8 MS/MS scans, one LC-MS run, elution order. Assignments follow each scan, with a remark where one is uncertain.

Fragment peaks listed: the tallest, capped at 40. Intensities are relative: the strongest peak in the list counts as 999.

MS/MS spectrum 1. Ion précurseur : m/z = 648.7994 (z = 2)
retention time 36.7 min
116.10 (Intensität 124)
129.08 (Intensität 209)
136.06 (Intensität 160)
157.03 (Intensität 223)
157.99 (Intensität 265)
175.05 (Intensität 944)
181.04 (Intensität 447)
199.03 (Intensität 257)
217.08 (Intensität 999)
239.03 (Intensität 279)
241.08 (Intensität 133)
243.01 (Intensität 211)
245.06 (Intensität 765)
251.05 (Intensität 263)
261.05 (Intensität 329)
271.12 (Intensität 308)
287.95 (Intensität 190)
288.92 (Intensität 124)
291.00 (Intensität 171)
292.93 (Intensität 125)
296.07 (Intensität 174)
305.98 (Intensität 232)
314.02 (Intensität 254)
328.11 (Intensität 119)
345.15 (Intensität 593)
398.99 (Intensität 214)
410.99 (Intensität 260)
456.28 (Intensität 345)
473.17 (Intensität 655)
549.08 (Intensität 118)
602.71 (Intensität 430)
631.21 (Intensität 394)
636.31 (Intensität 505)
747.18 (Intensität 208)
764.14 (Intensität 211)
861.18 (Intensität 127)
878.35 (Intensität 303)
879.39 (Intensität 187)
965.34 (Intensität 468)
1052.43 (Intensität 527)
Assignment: DESSNQYQGLR (99%)
Chemical formula: C52H81N17O22
Matched intensity: 57%
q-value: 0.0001
Source protein: Uncharacterized protein ORF74 (ORF74, F1D196)
Precursor neutral mass: 1295.584 Da
Residues the ladder does not order: D1-E2, N5-Q6, G9-L10
Fragment assignments: 175.05 = y(1); 345.15 = y(3); 473.17 = y(4); 636.31 = y(5); 878.35 = y(7); 965.34 = y(8); 1052.43 = y(9); 245.06 = b(2); 157.03 = y(1)-H2O; 157.99 = y(1)-NH3; 271.12 = y(2)-NH3; 328.11 = y(3)-NH3; 314.02 = b(3)-H2O; 217.08 = a(2); 136.06 = Imm-Y; 879.39 = y(7)+i

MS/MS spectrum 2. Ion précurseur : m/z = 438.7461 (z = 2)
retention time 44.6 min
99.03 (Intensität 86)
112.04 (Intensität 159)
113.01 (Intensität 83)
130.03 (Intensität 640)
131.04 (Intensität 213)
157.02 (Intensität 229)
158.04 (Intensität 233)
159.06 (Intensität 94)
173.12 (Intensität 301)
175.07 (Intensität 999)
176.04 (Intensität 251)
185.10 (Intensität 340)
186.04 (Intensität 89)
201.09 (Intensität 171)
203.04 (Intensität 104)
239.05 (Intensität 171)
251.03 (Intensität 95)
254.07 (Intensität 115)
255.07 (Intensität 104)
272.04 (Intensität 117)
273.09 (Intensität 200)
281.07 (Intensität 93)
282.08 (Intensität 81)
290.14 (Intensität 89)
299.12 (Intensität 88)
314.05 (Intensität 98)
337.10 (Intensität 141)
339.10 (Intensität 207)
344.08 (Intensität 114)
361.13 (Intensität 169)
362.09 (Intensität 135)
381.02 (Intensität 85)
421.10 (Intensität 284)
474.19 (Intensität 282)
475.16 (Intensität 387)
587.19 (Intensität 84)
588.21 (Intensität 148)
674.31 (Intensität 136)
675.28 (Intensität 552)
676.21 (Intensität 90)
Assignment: TTSILADR (99%)
Chemical formula: C36H65N11O14
Matched intensity: 38%
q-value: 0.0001
Source protein: Uncharacterized protein ORF83 (ORF83, F1D1A5)
Precursor neutral mass: 875.478 Da
Residues the ladder does not order: S3-I4, A6-R8
Fragment assignments: 361.13 = y(3); 474.19 = y(4); 674.31 = y(6); 203.04 = b(2); 157.02 = y(1)-H2O; 158.04 = y(1)-NH3; 344.08 = y(3)-NH3; 185.10 = b(2)-H2O; 175.07 = y(1) or a(2); 272.04 = b(3)-H2O or y(2)-H2O; 273.09 = y(2)-NH3 or b(3)-NH3; 290.14 = y(2) or b(3); 587.19 = y(5) or b(6)

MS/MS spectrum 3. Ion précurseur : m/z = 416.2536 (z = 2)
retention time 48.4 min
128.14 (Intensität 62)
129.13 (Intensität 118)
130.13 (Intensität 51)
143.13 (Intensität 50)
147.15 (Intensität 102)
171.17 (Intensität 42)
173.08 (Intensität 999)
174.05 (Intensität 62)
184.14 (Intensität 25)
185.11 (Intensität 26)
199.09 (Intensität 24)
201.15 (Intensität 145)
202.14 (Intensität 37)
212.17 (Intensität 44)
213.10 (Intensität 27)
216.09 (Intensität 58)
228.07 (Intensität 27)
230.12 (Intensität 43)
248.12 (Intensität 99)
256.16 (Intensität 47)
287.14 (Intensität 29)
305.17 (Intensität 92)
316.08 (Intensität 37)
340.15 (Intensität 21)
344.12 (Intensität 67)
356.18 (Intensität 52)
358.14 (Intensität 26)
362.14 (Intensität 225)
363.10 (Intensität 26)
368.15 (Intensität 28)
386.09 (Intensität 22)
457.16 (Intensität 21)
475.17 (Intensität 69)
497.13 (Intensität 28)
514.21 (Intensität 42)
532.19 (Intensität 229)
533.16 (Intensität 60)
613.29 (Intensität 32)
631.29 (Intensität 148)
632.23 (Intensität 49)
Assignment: SLVGLGGTK (99%)
Chemical formula: C36H66N10O12
Matched intensity: 77%
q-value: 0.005
Source protein: Keratin, type II cytoskeletal 2 epidermal (KRT2, P35908)
Precursor neutral mass: 830.493 Da
Residues the ladder does not order: S1-L2
Fragment assignments: 147.15 = y(1); 248.12 = y(2); 305.17 = y(3); 362.14 = y(4); 475.17 = y(5); 532.19 = y(6); 631.29 = y(7); 201.15 = b(2); 129.13 = y(1)-H2O; 230.12 = y(2)-H2O; 287.14 = y(3)-H2O; 344.12 = y(4)-H2O; 457.16 = y(5)-H2O; 514.21 = y(6)-H2O; 613.29 = y(7)-H2O; 173.08 = a(2); 363.10 = y(4)+i; 533.16 = y(6)+i; 632.23 = y(7)+i

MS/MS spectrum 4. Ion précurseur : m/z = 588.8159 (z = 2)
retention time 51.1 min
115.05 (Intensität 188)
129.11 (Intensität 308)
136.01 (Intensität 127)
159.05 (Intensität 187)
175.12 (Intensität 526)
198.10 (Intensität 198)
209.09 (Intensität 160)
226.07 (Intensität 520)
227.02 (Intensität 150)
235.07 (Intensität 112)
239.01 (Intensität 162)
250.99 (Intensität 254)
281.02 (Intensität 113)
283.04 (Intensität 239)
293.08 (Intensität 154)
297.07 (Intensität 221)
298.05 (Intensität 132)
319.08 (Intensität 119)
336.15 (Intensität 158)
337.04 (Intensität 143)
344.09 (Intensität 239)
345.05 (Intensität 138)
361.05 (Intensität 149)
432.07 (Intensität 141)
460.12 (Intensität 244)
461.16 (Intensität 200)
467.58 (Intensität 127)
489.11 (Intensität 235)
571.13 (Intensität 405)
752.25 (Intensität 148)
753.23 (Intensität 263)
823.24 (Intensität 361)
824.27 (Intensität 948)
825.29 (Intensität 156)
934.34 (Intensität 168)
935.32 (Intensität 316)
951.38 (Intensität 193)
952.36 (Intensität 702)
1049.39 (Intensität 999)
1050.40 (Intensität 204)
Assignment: KPQAYEVWR (99%)
Chemical formula: C55H81N15O14
Matched intensity: 36%
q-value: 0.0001
Source protein: Uncharacterized protein ORF86 (ORF86, F1D1A8)
Precursor neutral mass: 1175.617 Da
Residues the ladder does not order: K1-P2, Y5-E6
Fragment assignments: 175.12 = y(1); 361.05 = y(2); 460.12 = y(3); 752.25 = y(5); 823.24 = y(6); 951.38 = y(7); 226.07 = b(2); 344.09 = y(2)-NH3; 934.34 = y(7)-NH3; 209.09 = b(2)-NH3; 336.15 = b(3)-H2O; 198.10 = a(2); 571.13 = b(5)-NH3 or y(4)-H2O; 136.01 = Imm-Y; 159.05 = Imm-W

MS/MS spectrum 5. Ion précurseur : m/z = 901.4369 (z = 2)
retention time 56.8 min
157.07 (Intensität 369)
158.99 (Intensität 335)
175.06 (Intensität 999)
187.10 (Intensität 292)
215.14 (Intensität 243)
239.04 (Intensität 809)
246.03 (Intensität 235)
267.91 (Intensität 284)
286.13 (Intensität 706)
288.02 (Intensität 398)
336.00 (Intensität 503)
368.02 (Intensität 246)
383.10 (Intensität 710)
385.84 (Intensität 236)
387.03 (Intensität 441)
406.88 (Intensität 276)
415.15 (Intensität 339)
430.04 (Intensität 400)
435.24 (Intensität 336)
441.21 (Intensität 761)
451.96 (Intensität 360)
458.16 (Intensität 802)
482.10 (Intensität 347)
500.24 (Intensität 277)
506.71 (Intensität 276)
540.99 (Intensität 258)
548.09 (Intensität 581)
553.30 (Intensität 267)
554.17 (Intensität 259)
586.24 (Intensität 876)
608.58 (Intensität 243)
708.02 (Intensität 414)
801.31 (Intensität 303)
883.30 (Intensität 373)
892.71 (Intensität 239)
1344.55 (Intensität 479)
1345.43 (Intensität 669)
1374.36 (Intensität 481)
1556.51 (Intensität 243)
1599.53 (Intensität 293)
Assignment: RGEDGIEEGC[Carbamidomethyl]LSVPGAR (90%)
Chemical formula: C72H120N24O28S
Matched intensity: 33%
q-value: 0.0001
Source protein: Peptide deformylase 1 (def1, Q9KVU3)
Precursor neutral mass: 1800.859 Da
Residues the ladder does not order: R1-D4, G5-L11, S12-G15
Fragment assignments: 175.06 = y(1); 246.03 = y(2); 586.24 = y(6); 1344.55 = y(13); 458.16 = b(4); 608.58 = b(11)²⁺; 1556.51 = b(15); 157.07 = y(1)-H2O; 441.21 = b(4)-NH3; 430.04 = y(8)²⁺ or a(4); 892.71 = p-H2O²⁺

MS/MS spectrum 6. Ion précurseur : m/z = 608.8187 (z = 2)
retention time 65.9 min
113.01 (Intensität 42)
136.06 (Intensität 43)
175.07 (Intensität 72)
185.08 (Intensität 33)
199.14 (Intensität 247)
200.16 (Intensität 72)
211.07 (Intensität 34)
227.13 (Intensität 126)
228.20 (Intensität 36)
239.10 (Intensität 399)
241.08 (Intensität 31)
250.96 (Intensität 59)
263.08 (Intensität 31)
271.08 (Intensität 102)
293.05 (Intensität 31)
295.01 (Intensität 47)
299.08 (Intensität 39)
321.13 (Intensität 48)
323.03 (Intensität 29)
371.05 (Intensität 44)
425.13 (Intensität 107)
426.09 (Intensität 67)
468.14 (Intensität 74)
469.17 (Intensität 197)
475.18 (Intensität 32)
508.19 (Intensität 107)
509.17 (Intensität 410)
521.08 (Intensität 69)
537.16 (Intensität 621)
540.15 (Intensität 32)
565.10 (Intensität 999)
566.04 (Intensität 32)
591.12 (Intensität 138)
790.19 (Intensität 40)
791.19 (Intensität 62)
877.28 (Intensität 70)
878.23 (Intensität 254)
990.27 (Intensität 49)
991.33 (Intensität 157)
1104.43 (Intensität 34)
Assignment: LLISSYDSYR (90%)
Chemical formula: C55H85N13O18
Matched intensity: 16%
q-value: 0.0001
Source protein: Ribonucleoside-diphosphate reductase (ORF203, F1D1M7)
Precursor neutral mass: 1215.623 Da
Residues the ladder does not order: S5-Y6, S8-Y9
Fragment assignments: 175.07 = y(1); 425.13 = y(3); 540.15 = y(4); 790.19 = y(6); 877.28 = y(7); 990.27 = y(8); 227.13 = b(2); 321.13 = y(2)-NH3; 199.14 = a(2); 136.06 = Imm-Y

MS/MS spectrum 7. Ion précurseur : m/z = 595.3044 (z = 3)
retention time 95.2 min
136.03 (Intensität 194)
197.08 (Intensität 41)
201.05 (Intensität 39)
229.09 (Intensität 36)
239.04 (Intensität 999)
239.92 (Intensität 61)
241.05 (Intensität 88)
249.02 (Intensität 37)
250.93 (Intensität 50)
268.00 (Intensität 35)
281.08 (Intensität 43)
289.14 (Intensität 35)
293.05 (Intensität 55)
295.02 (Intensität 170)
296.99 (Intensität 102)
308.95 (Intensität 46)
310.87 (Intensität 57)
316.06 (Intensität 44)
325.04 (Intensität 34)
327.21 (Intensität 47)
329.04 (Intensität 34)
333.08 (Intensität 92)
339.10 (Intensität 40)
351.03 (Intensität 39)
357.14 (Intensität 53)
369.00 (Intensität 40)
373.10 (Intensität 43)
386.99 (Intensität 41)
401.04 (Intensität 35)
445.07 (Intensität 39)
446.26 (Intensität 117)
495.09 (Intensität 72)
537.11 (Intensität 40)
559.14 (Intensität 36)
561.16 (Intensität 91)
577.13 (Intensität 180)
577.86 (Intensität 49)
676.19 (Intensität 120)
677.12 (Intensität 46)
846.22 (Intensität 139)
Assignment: FPSTALGTYGLDDLTGR (90%)
Chemical formula: C79H122N20O27
Matched intensity: 25%
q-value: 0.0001
Source protein: Uncharacterized protein ORF76 (ORF76, F1D198)
Precursor neutral mass: 1782.891 Da
Residues the ladder does not order: F1-Y9, G10-L11, T15-R17
Fragment assignments: 333.08 = y(3); 446.26 = y(4); 561.16 = y(5); 281.08 = y(5)²⁺; 676.19 = y(6); 846.22 = y(8); 316.06 = y(3)-NH3; 136.03 = Imm-Y; 677.12 = y(6)+i

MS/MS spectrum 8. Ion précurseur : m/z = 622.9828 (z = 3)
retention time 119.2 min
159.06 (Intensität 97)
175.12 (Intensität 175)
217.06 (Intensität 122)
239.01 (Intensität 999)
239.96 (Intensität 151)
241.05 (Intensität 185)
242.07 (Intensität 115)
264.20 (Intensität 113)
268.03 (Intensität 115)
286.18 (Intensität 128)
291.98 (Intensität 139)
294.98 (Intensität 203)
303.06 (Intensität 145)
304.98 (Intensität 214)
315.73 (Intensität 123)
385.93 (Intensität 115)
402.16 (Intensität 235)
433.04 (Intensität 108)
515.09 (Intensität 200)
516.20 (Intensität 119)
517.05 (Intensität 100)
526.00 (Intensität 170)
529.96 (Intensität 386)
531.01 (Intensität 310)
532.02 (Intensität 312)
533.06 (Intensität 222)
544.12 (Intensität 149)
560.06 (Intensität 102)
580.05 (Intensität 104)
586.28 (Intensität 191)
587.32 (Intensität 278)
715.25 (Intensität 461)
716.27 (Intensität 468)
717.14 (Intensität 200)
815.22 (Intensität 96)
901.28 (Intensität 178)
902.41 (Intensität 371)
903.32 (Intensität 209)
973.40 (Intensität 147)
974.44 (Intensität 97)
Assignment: SLTEEDQMFVTANLIR (20%) / WEDHNLTSLINPNWK (10%) / another sequence or form (70%)
Another sequence also explains some of the peaks.
Precursor neutral mass: 1865.927 Da
Fragment assignments, assuming the first: 175.12 = y(1); 515.09 = y(4); 586.28 = y(5); 560.06 = b(5)

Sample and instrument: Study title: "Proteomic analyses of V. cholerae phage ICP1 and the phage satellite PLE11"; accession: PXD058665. Organisms in this study: Vibrio cholerae O1 biovar El Tor str. N16961 and Vibrio phage ICP1_2006_E. The sample: strain: ICP1_2006_Dha_E deltaCRISPR deltacas2-3; material: purified ICP1 virions; genotype: PLE-negative host; treatment: infection with ICP1_2006_Dha_E deltaCRISPR deltacas2-3 at MOI 2.5. Protease used: trypsin. MS/MS on Orbitrap Fusion Lumos, fragmentation by HCD. Expect fragment mass errors of up to 0.5 m/z.